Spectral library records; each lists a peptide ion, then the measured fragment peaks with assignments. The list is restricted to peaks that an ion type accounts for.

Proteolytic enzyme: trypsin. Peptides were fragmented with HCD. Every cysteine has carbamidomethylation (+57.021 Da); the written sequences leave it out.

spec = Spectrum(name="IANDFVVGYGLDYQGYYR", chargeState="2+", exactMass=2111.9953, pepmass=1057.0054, mz=[175.119, 185.128, 230.076, 247.144, 263.102, 301.113, 338.181, 362.170, 377.145, 414.197, 448.178, 476.213, 533.271, 558.267, 561.266, 643.311, 660.332, 686.323, 849.387, 964.412, 1077.496, 1134.519, 1297.583, 1354.604, 1453.673, 1552.740, 1553.742, 1699.817, 1700.819], intensity=[7, 7, 6, 6, 7, 16, 7, 9, 20, 14, 11, 9, 8, 11, 9, 7, 7, 6, 45, 13, 6, 50, 23, 100, 77, 26, 27, 7, 10], ann=["y1", "b2", "int ND", "int FV", "int DF", "int AND", "y2", "int DFV", "int NDF", "b4", "int ANDF", "int NDFV", "a5", "y4", "b5", "b6-NH3", "b6", "y5", "y6", "y7", "y8", "y9", "y10", "y11", "y12", "y13", "y13 M+1", "y14", "y14 M+1"])
How sure: near certain

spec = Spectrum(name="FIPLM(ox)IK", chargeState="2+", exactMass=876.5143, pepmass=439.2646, mz=[147.113, 183.149, 211.144, 233.131, 233.165, 260.198, 261.128, 261.160, 277.189, 309.188, 343.235, 358.180, 407.230, 520.318, 553.371, 617.368], intensity=[16, 9, 11, 4, 100, 3, 4, 10, 11, 46, 8, 27, 17, 11, 62, 76], ann=["y1", "int IP-CO", "int IP", "int LM(ox)-CO", "a2", "y2", "int LM(ox)", "b2", "y5-CH4SO++", "y5++", "y3-CH4SO", "int PLM(ox)", "y3", "y4", "y5-CH4SO", "y5"])
How sure: near certain

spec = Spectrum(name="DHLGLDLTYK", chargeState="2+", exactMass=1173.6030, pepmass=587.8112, mz=[147.113, 225.098, 235.082, 253.093, 286.141, 292.165, 310.175, 348.165, 366.177, 399.224, 411.225, 423.199, 524.310, 530.303, 536.285, 578.801, 579.306, 651.309, 764.390, 809.440, 847.424, 848.435, 922.520], intensity=[15, 14, 12, 100, 7, 3, 20, 7, 23, 4, 12, 4, 12, 3, 8, 3, 4, 11, 4, 40, 3, 4, 29], ann=["y1", "a2", "b2-H2O", "b2", "int GLD", "y2-H2O", "y2", "b3-H2O", "b3", "int LGLD", "y3", "b4", "y4", "y9++", "b5", "precursor-H2O++", "precursor-NH3++", "b6", "b7", "y7", "b8-H2O", "b8-H2O M+1", "y8"])
How sure: near certain

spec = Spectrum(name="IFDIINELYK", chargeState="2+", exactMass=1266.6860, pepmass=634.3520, mz=[147.113, 201.123, 228.133, 229.118, 233.165, 235.108, 244.092, 261.159, 263.103, 310.176, 342.204, 357.177, 376.187, 423.261, 456.248, 461.274, 470.263, 489.274, 552.306, 666.345, 779.430, 892.512, 1007.542, 1154.613], intensity=[10, 18, 9, 10, 100, 4, 16, 22, 13, 27, 9, 49, 63, 19, 8, 10, 17, 3, 10, 46, 61, 30, 93, 36], ann=["y1", "int DI-CO", "int IN", "int DI", "a2", "int FD-CO", "int NE", "b2", "int FD", "y2", "int DII", "int INE", "b3", "y3", "int DIIN", "a4", "int IINE", "b4", "y4", "y5", "y6", "y7", "y8", "y9"])
How sure: near certain

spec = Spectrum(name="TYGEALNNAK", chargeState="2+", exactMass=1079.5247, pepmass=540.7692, mz=[147.112, 159.076, 187.071, 193.096, 218.149, 221.091, 229.093, 237.123, 258.108, 265.118, 299.168, 300.130, 304.128, 315.166, 322.139, 332.191, 342.175, 429.209, 446.235, 559.318, 613.328, 630.356, 759.394, 798.414, 816.418, 979.475], intensity=[3, 1, 4, 6, 2, 3, 2, 100, 6, 9, 1, 2, 1, 1, 4, 7, 1, 4, 10, 9, 2, 15, 5, 2, 51, 3], ann=["y1", "int GE-CO", "int GE", "int YG-CO", "y2", "int YG", "int NN", "a2", "int GEA", "b2", "int ALN", "int NNA", "b3-H2O", "y3-NH3", "b3", "y3", "int LNN", "y4-NH3", "y4", "y5", "y6-NH3", "y6", "y7", "y8-H2O", "y8", "y9"])
How sure: near certain